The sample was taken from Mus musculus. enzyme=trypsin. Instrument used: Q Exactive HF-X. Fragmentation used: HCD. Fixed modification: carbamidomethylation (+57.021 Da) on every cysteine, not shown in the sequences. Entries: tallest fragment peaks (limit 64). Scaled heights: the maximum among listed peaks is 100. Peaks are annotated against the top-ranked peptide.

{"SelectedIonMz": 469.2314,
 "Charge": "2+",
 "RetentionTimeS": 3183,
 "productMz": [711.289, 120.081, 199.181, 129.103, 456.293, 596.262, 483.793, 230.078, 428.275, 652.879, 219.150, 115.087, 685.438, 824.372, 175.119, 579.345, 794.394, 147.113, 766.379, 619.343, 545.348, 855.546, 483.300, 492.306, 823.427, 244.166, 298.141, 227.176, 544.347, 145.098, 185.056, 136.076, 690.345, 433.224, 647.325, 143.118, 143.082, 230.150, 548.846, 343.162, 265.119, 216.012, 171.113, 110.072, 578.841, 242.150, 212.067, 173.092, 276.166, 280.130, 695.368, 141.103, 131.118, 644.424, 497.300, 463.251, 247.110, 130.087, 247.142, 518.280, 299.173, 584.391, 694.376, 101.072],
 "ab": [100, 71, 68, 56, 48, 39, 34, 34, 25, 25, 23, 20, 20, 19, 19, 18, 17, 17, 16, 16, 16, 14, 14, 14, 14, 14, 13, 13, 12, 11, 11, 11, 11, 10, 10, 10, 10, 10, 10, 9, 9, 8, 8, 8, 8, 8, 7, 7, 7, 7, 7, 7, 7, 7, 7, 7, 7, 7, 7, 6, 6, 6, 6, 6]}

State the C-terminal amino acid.
It is arginine (R).

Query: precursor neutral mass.
936.448 Da, which is the difference m/z − 1.00728 multiplied by 2.

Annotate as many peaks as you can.
711.289 y6, 120.081 imm F, 199.181 a2, 596.262 y5, 824.372 y7, 175.119 y1, 227.176 b2

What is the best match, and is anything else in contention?
IIDGFCGR
Match confidence: 0.99

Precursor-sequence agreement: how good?
The error is -0.5 ppm relative to the theoretical m/z of 469.2316.

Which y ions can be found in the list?
y1, y5, y6 and y7.